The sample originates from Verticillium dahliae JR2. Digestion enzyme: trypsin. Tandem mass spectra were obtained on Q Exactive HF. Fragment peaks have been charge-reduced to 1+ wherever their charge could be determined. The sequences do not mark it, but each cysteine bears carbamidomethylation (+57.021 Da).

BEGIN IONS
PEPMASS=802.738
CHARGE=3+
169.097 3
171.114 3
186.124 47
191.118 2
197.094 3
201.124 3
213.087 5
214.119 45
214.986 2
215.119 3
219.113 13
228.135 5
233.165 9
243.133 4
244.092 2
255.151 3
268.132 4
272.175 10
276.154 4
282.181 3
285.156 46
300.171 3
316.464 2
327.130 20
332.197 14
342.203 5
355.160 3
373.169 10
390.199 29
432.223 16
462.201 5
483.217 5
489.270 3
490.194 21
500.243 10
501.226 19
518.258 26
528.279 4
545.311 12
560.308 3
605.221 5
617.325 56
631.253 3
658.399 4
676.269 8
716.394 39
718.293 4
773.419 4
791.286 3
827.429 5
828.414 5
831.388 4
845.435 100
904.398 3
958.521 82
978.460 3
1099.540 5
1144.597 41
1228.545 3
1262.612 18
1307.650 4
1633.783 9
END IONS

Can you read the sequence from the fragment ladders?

At charge 3+, a precursor m/z of 802.738 gives a neutral mass of 2405.192 Da.

y series read C-terminus first; origin at water plus a proton (19.018):
y2 276.154: +257.136 = a mass that would fit A + W, or E + K, or R + T
y3 390.199: +114.045 = N
y4 518.258: +128.059 = Q
y5 617.325: +99.067 = V
y6 716.394: +99.069 = V
y7 845.435: +129.041 = E
y8 958.521: +113.086 = L/I
y9 1144.597: +186.076 = W
y10 1307.650: +163.053 = Y
y ion 1633.783: +326.133 = perhaps Y + Y
Step from the final y ion to the whole peptide (MH+): 772.42 = an unresolved gap

We read the b series from the N-terminus, starting from a proton (1.007):
b2 214.119: +213.112 = a mass that would fit G + R, or N + V
b3 285.156: +71.037 = A
b4 432.223: +147.067 = F
b5 545.311: +113.088 = L/I
b6 658.399: +113.088 = L/I
b7 773.419: +115.020 = D
b ion 1099.540: +326.121 = perhaps Y + Y
b ion 1262.612: +163.072 = Y

Combined: [gap 213.112]AFLLD[gap 326.121]YWLEVVQN[gap 257.136]. These steps give only the mass of each gap. I and L are not distinguished.

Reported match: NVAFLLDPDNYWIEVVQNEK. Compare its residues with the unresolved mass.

213.112: NV, 213.111 by calculation
326.121: PDN, 326.123 by calculation
257.136: EK, 257.138 by calculation
Total: 2405.190 Da calculated, 2405.192 Da from the precursor.

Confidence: 99%
What each peak is: int VA (171.114), a2+ (186.124), int AF-CO (191.118), b2-NH3+ (197.094), int DP (213.087), b2+ (214.119), int AF (219.113), int VQ (228.135), int IE (243.133), int NE (244.092), b3-NH3+ (268.132), int WI-CO (272.175), y2+ (276.154), b3+ (285.156), int WI (300.171), int PDN (327.130), int AFL (332.197), int LLD (342.203), y3-NH3+ (373.169), y3+ (390.199), b4+ (432.223), int FLLD (489.270), int PDNY (490.194), y4-H2O+ (500.243), y4-NH3+ (501.226), y4+ (518.258), b5-NH3+ (528.279), b5+ (545.311), y5+ (617.325), b6+ (658.399), int PDNYW (676.269), y6+ (716.394), b7+ (773.419), y7-H2O+ (827.429), y7-NH3+ (828.414), y7+ (845.435), y8+ (958.521), b10+ (1099.540), y9+ (1144.597), b11+ (1262.612), y10+ (1307.650), y13+ (1633.783)